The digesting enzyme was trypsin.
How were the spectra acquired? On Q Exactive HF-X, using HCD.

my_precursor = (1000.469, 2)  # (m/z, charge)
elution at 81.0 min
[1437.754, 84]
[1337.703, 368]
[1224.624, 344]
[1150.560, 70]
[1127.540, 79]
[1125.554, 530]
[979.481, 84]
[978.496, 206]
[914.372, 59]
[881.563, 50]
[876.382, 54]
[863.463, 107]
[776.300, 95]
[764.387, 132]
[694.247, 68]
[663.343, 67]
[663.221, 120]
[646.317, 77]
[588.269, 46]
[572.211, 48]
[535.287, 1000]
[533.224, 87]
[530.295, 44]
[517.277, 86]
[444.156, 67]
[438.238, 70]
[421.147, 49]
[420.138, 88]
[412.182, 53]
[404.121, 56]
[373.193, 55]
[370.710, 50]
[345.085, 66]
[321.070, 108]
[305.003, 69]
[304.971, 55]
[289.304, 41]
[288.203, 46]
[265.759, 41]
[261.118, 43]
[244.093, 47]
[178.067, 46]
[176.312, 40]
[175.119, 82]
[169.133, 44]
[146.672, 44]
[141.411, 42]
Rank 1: GADC(cam)C(cam)VLVFDVTQPGSFK (confidence 0.99)
Modifications: carbamidomethylation on C4 and carbamidomethylation on C5
Elemental formula: C87H134N22O28S2
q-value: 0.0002
Observed mass: 1998.923 Da
Residues whose order the peaks leave open: G1-D3, C5-V6, G15-K18
Peak identities: 438.238 = y(4), 535.287 = y(5), 663.343 = y(6), 764.387 = y(7), 863.463 = y(8), 978.496 = y(9), 1125.554 = y(10), 1224.624 = y(11), 1337.703 = y(12), 244.093 = b(3), 404.121 = b(4), 663.221 = b(6), 776.300 = b(7), 517.277 = y(5)-H2O, 646.317 = y(6)-NH3, 321.070 = C(cam)C(cam) internal, 420.138 = C(cam)C(cam)V internal, 533.224 = C(cam)C(cam)VL internal